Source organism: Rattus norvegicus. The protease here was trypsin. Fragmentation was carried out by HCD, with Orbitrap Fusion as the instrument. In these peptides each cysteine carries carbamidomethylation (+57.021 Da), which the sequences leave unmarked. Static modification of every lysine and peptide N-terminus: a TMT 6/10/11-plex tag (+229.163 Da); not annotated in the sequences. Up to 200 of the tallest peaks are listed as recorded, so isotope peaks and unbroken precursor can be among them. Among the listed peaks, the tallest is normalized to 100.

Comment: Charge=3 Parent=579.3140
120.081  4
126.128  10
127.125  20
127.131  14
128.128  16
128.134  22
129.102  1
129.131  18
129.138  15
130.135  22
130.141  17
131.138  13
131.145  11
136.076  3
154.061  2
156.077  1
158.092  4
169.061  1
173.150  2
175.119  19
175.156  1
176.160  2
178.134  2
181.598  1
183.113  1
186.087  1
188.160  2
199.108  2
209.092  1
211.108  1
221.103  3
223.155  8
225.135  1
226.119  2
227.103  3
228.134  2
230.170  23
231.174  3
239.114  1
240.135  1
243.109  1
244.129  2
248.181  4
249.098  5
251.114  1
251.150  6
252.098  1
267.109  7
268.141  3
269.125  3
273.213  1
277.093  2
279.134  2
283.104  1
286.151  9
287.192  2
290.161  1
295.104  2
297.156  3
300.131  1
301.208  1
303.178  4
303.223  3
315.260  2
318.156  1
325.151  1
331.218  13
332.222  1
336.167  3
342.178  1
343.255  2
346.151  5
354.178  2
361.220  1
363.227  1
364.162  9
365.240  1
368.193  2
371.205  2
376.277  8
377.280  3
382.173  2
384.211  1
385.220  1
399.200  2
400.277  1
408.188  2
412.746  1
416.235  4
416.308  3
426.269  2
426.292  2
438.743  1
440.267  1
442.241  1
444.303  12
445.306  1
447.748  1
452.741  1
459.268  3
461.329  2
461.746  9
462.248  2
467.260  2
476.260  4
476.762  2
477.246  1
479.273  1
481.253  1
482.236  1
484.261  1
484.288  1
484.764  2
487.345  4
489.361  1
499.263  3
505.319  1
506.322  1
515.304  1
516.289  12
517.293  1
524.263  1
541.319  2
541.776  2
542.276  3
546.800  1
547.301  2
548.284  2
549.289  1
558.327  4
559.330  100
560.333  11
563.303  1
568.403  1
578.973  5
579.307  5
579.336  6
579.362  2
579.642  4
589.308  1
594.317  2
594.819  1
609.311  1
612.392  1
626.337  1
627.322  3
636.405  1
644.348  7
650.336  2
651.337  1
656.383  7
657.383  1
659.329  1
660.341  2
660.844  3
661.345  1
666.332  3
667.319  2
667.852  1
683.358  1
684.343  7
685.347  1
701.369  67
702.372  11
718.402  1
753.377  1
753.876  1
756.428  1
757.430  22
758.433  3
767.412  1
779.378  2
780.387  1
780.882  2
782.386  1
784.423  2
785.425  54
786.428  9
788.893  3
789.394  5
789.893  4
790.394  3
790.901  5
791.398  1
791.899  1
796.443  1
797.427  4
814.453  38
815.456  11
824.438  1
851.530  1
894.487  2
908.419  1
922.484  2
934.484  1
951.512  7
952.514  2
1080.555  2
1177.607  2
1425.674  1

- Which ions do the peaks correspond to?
  b3 (559.330), y7 (701.369), b5 (785.425), y8 (814.453), intact tag (230.170), tag reporter (130.135), tag reporter (128.134), a5 (757.430), tag reporter (127.125), y1 (175.119), tag reporter (129.131), tag reporter (130.141), tag reporter (128.128), tag reporter (129.138), tag reporter (127.131), tag reporter (131.138), b1 (331.218), b2 (444.303), y5 (516.289), b3 isotope (560.333), y7 isotope (702.372), tag reporter (131.145), y8 isotope (815.456), tag reporter (126.128), int. PEH (364.162), y2-NH3 (286.151), b6++ (461.746), b5 isotope (786.428), int. HL-CO (223.155), y7-NH3 (684.343), y6 (644.348), y9 (951.512), b4 (656.383), int. EH (267.109), int. HL (251.150), int. EH-H2O (249.098), int. PEH-H2O (346.151), y9++ (476.260), y1-NH3 (158.092), y2 (303.178), y8-NH3 (797.427), a5 isotope (758.433), intact tag isotope (231.174), int. PE (227.103), a1 (303.223), y5-NH3 (499.263), y6-NH3 (627.322), a2 (416.308), y4 (459.268), int. PE-CO (199.108), b6 (922.484), y11 (1177.607), b3-H2O (541.319), y10 (1080.555), a6 (894.487), y9++ isotope (476.762), int. VQ (228.134), b2-H2O (426.292), b6++ isotope (462.248), y9 isotope (952.514), b11++ (667.852), int. QGGV (342.178), b8++ (546.800), y11++ (589.308), b5-H2O (767.412), y9-NH3 (934.484), int. GQ (186.087), b6-H2O++ (452.741), y4-NH3 (442.241), y3-NH3 (385.220), int. PE-H2O (209.092), b2 isotope (445.306), int. EH-CO (239.114), int. GQGG (300.131), y7-NH3 isotope (685.347), b1 isotope (332.222), int. GQG (243.109), int. PEHL (477.246), b4 isotope (657.383), y5 isotope (517.293)

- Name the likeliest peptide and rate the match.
  TLDPEHLGQGGVQR
Chance of being right: 99%

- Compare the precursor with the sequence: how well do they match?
  The error is -0.8 ppm relative to the theoretical m/z of 579.3145.